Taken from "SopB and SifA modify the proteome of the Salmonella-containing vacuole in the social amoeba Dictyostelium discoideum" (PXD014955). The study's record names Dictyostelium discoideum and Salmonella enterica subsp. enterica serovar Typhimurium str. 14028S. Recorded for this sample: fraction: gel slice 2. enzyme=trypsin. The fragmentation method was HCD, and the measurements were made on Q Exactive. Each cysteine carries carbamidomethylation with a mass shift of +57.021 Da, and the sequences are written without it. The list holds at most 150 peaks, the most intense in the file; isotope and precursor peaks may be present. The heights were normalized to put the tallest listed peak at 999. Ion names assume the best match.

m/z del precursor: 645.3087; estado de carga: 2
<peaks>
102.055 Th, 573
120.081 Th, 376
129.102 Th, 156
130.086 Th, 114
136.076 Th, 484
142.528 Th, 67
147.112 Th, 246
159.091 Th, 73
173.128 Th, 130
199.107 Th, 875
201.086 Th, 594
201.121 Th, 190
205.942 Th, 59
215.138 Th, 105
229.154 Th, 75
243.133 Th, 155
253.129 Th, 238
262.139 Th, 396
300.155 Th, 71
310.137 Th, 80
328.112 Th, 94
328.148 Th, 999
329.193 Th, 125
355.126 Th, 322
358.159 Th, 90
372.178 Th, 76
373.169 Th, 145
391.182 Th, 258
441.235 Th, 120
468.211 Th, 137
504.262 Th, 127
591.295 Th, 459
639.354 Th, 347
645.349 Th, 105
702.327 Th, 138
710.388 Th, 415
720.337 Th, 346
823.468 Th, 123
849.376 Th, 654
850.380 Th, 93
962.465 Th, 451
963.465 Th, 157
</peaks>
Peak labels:
- 102.06: imm E
- 129.10: y1-H2O
- 130.09: y1-NH3
- 147.11: y1
- 173.13: internal-SL-CO
- 199.11: b2
- 201.09: internal-AE
- 201.12: internal-SL
- 215.14: internal-EL-CO
- 243.13: internal-EL
- 262.14: y2
- 300.16: a3
- 310.14: b3-H2O
- 328.15: b3
- 358.16: internal-LED
- 372.18: internal-ELE
- 373.17: y3-H2O
- 391.18: y3
- 441.24: b4
- 504.26: y4
- 591.30: y5
- 702.33: y6-H2O
- 720.34: y6
- 849.38: y7
- 850.38: y7 iso1
- 962.47: y8
- 963.47: y8 iso1
Potential peptides:
1) [Formyl]-VAELEESLEDK (confidence 0.90)
Mods: formylation on the N-terminus
Explained intensity: 72%
Bond coverage: 9 of 10
Protein match: Myosin-2 heavy chain (mhcA, P08799)
Residues: 1516-1526
Order not shown by the fragments: V1-A2